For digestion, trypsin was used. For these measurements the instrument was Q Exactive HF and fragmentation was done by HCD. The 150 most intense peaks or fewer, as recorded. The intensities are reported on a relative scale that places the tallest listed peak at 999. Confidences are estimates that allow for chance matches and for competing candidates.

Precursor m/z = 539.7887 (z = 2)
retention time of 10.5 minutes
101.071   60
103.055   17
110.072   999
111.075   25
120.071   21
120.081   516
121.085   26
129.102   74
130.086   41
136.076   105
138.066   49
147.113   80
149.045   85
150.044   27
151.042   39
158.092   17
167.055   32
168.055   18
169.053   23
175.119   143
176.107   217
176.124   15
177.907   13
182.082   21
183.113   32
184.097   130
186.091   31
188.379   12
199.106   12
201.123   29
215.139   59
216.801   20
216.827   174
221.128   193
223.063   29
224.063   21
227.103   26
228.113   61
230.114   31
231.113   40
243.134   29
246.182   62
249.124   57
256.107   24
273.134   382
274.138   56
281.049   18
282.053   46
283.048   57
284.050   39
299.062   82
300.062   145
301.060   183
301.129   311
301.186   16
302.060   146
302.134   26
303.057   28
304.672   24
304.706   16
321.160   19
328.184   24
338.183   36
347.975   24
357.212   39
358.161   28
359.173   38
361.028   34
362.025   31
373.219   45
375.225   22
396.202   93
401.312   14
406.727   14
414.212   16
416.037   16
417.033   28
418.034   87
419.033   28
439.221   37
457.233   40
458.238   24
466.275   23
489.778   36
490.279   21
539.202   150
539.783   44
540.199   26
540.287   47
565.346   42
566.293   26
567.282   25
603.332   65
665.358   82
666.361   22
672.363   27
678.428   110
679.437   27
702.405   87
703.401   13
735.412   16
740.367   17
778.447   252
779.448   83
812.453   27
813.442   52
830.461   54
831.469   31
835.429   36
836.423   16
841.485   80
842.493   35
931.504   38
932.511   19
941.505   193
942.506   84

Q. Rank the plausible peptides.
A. HYLVK[Succinyl]YR - high, 99%

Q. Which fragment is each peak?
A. 175.119 (y1), 338.183 (y2), 566.293 (y3), 665.358 (y4), 778.447 (y5), 941.505 (y6), 301.129 (b2), 414.212 (b3), 158.092 (y1-17), 321.160 (y2-17), 396.202 (b3-18), 273.134 (a2), 539.783 (prec(2+)), 110.072 (immonium H), 136.076 (immonium Y), 111.075 (immonium H M+1), 176.124 (y1 M+1), 274.138 (a2 M+1), 302.134 (b2 M+1), 540.287 (prec(2+) M+1), 666.361 (y4 M+1), 779.448 (y5 M+1), 942.506 (y6 M+1)

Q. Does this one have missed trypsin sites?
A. There are none.

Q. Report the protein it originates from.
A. Neural cell adhesion molecule 1 (Ncam1, P13595), residues 634 to 640 (shared; other genes: 1).

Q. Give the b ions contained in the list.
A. b2 and b3.

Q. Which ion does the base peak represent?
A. The ion observed at m/z 110.072 is immonium H. It represents the immonium ion of histidine.